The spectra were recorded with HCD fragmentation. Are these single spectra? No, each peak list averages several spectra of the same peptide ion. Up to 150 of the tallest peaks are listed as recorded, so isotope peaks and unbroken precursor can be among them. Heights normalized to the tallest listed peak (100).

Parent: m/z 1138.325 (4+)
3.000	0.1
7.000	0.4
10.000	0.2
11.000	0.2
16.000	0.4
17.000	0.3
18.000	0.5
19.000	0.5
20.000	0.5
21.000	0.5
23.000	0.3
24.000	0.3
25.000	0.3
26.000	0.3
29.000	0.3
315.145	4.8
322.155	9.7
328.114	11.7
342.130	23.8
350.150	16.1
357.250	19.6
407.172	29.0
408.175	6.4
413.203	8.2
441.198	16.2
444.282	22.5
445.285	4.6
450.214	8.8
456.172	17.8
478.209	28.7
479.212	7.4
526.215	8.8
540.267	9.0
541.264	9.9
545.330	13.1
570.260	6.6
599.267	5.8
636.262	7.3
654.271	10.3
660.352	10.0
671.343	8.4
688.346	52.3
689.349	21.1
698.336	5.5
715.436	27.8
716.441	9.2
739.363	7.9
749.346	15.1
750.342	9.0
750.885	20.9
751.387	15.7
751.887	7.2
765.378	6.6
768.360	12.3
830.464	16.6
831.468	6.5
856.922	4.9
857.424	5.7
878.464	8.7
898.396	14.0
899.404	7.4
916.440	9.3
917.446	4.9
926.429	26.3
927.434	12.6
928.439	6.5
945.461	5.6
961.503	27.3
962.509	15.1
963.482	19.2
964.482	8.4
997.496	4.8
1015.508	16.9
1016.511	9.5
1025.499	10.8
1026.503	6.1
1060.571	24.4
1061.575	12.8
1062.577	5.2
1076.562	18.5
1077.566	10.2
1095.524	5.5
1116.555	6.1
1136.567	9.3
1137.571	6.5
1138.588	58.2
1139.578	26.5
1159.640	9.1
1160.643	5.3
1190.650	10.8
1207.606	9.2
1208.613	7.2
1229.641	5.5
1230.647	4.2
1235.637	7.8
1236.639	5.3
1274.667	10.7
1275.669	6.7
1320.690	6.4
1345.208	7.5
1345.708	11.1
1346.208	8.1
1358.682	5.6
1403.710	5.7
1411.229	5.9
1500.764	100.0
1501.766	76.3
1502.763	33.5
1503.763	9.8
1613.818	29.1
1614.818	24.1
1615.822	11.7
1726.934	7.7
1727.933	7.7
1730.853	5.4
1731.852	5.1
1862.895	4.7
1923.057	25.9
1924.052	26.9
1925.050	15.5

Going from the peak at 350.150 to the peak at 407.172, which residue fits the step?
That is a gap of 57.022, so it matches glycine (G) (residue mass 57.021).

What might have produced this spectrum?
YWGAPIPMVTLEDGTVMPTPDDQLPVILPEDVVMDGITSPIK
Est. probability: 0.99

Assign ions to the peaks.
- 357.250: y3
- 444.282: y4
- 545.330: y5
- 715.436: y7
- 830.464: y8
- 961.503: y9
- 1060.571: y10
- 1159.640: y11
- 1274.667: y12
- 1403.710: y13
- 1500.764: y14
- 750.885: y14 2+
- 1726.934: y16
- 1923.057: y18
- 1345.208: y25 2+
- 350.150: b2
- 407.172: b3
- 478.209: b4
- 688.346: b6
- 916.440: b8
- 1015.508: b9
- 1116.555: b10
- 1229.641: b11
- 1358.682: b12
- 1730.853: b16
- 997.496: b9-H2O
- 322.155: a2
- 450.214: a4
- 660.352: a6
- 315.145: int WGA
- 328.114: int PDD
- 342.130: int PED
- 441.198: int PEDV
- 456.172: int PDDQ
- 526.215: int PTPDD
- 540.267: int PEDVV
- 654.271: int PTPDDQ
- 671.343: int PMVTLE
- 408.175: b3 13C
- 445.285: y4 13C
- 479.212: b4 13C
- 689.349: b6 13C
- 716.441: y7 13C
- 751.387: y14 2+ 13C
- 751.887: y14 2+ 13C2
- 831.468: y8 13C
- 917.446: b8 13C
- 962.509: y9 13C
- 1016.511: b9 13C
- 1061.575: y10 13C
- 1062.577: y10 13C2
- 1160.643: y11 13C
- 1230.647: b11 13C
- 1275.669: y12 13C
- 1345.708: y25 2+ 13C
- 1346.208: y25 2+ 13C2
- 1501.766: y14 13C
- 1502.763: y14 13C2
- 1503.763: y14 13C3
- 1727.933: y16 13C
- 1731.852: b16 13C
- 1924.052: y18 13C
- 1925.050: y18 13C2

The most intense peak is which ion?
For m/z 1500.764, the assignment is y14: the last 14 residues (PEDVVMDGITSPIK), charge 1+.

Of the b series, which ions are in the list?
b2, b3, b4, b6, b8, b9, b10, b11, b12 and b16.

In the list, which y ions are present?
y3, y4, y5, y7, y8, y9, y10, y11, y12, y13, y14, y16, y18 and y25.